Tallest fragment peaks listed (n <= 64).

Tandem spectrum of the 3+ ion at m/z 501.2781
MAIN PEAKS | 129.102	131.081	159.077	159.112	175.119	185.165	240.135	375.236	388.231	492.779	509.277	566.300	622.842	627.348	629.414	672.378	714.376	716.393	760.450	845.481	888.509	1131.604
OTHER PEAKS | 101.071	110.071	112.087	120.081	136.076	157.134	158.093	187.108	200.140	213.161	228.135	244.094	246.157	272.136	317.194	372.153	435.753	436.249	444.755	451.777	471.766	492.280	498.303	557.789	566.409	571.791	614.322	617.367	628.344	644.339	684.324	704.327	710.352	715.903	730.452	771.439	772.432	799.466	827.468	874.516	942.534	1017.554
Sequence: ASVINEQMKIAAAR (confident)
Molecular formula: C63H112N20O20S
Backbone bonds with an ion: 12 of 13
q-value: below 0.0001
From protein: Malate dehydrogenase (Oxaloacetate-decarboxylating) (NADP(+)) (Amuc_2106, B2UPN7)
Taxon: Akkermansia muciniphila
Observed mass: 1500.812 Da
Ion assignments: y10++ = 566.300 | y11++ = 622.842 | y1 = 175.119 | y12++ = 672.378 | b3-H2O = 240.135 | y7 = 760.450 | y4 = 388.231 | internal VI-CO = 185.165 | y6 = 629.414 | b2 = 159.077 | a2 = 131.081 | y8 = 888.509 | internal SV-CO = 159.112 | y9++ = 509.277 | y10 = 1131.604 | y9 = 1017.554 | y13++ = 715.903 | y8-NH3++ = 436.249 | internal NEQ = 372.153 | internal NE = 244.094 | internal IN = 228.135 | y1-NH3 = 158.093 | y3 = 317.194 | internal SV = 187.108 | internal IN-CO = 200.140 | immonium R-NH3 = 112.087 | b6 = 614.322 | internal VI = 213.161 | immonium Q = 101.071 | y2 = 246.157 | y8++ = 444.755
Probable second peptide in the scan: RDLIESIR (2+, m/z 501.29): b2 = 272.136 | y3 = 375.236 | b4 = 498.303 | y5 = 617.367 | b5 = 627.348 | b6 = 714.376 | y6 = 730.452 | b7 = 827.468

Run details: organism=Akkermansia muciniphila ATCC BAA-835. The peptides result from digestion with trypsin. Instrument = Orbitrap Exploris 480; fragmentation = HCD.